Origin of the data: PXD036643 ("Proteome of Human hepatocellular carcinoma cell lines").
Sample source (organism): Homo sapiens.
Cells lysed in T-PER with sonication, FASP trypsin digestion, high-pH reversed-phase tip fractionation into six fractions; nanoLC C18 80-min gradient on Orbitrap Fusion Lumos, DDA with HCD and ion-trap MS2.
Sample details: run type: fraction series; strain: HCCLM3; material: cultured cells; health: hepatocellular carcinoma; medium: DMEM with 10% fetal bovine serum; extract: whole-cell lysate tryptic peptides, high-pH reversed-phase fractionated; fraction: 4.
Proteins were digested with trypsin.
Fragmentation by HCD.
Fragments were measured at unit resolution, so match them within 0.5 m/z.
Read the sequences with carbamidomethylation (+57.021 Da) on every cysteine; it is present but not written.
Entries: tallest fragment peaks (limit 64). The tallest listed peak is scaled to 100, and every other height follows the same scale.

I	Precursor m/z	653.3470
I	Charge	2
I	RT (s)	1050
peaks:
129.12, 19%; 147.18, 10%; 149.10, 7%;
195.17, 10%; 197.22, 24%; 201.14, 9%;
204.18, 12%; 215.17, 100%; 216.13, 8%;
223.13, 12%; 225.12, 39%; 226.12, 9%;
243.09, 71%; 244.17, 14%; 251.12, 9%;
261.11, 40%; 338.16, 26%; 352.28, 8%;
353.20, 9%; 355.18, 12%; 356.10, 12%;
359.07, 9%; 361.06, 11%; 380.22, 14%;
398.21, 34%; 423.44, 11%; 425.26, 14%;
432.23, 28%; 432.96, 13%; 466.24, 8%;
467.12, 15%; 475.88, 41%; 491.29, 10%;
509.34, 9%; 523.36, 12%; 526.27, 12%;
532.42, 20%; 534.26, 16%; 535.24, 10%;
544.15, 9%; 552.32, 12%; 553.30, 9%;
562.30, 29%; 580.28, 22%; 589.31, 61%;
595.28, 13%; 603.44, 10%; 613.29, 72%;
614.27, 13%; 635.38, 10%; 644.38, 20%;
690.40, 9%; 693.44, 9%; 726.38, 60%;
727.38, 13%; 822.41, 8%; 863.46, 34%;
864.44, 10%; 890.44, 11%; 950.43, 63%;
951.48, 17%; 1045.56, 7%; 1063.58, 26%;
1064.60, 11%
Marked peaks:
y1 +K 147.18
y2 +G 204.18
y3 +G 261.11
y4 +H 398.21
y5 +Q 526.27
y6 +S 613.29
y7 +I 726.38
y8 +H 863.46
y8++ 432.23
y9 +S 950.43
y9++ 475.88
y10 +I 1063.58
y10++ 532.42
y11++ +I 589.31
b2 +EI 243.09
b3 +I 356.10
b5 +SH 580.28
b6 +I 693.44
y1-H2O 129.12
y4-H2O 380.22
y6-H2O 595.28
b2-H2O 225.12
b3-H2O 338.16
b4-H2O 425.26
b5-H2O 562.30
b8-H2O 890.44
a2 215.17
a5 552.32
b9++ or y10-H2O++ 523.36
parent-H2O++ 644.38
y6 13C 614.27
y7 13C 727.38
y8 13C 864.44
y9 13C 951.48
y10 13C 1064.60
Leading candidate: EIISHISQHGGK - 99%
Modified residues: none
Molecular formula: C56H92N18O18
Monoisotopic mass: 1304.6837 Da
Precursor error: -3.3 ppm
Source protein: Structural maintenance of chromosomes flexible hinge domain-containing protein 1 (SMCHD1, A6NHR9)
Location: 760-771
Neutral mass: 1304.679 Da
Order not fixed by the main ion series: none